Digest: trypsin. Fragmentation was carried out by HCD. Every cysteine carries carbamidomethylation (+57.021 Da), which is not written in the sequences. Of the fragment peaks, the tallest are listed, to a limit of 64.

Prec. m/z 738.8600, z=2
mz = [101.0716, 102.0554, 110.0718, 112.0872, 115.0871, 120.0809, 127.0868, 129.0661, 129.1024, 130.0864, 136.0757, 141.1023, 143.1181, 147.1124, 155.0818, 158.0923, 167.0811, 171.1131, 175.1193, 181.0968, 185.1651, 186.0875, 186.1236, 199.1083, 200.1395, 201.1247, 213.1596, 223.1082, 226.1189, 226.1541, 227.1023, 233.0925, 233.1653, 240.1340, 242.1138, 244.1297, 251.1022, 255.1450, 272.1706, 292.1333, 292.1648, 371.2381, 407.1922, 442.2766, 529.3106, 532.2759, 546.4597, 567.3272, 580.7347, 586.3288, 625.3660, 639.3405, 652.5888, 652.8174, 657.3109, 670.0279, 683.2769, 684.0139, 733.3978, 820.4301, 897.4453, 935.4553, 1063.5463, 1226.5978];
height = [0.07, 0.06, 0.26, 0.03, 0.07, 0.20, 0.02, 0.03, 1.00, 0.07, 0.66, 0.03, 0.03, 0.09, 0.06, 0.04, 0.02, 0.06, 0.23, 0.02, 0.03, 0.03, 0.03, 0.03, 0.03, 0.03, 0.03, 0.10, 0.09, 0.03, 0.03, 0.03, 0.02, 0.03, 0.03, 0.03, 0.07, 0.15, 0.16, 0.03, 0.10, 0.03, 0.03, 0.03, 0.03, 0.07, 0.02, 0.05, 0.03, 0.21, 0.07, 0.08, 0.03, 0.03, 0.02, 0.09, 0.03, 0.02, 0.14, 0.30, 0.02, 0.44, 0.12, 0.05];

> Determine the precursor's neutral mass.
With 1.00728 as the proton mass, (m/z − 1.00728) × 2 = 1475.705 Da.

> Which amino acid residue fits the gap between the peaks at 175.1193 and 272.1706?
The observed gap, 97.0513, agrees with the residue mass of proline (P), 97.0528.

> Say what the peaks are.
y1 175.1193 | y2 272.1706 | y3 371.2381 | y4 442.2766 | y5 529.3106 | y6 586.3288 | y7 733.3978 | y8 820.4301 | y9 935.4553 | y10 1063.5463 | y10(2+) 532.2759 | b2 251.1022 | y1-NH3 158.0923 | y2-NH3 255.1450 | b2-H2O 233.0925 | a2 223.1082 | internal AV-CO 143.1181 | internal AV 171.1131 | internal KD 244.1297 | internal YK 292.1648 | internal YKD 407.1922 | R-NH3 immonium 112.0872 | F immonium 120.0809 | Y immonium 136.0757

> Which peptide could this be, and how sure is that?
1. YSYKDSFGSAVPR, very strong, 99%

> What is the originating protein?
Transcription factor 20 (TCF20, Q9UGU0), residues 707 to 719.

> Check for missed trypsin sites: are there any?
1, located after K4.

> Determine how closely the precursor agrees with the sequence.
That is an error of +0.6 ppm, since the calculated m/z is 738.8595.

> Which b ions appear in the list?
b2.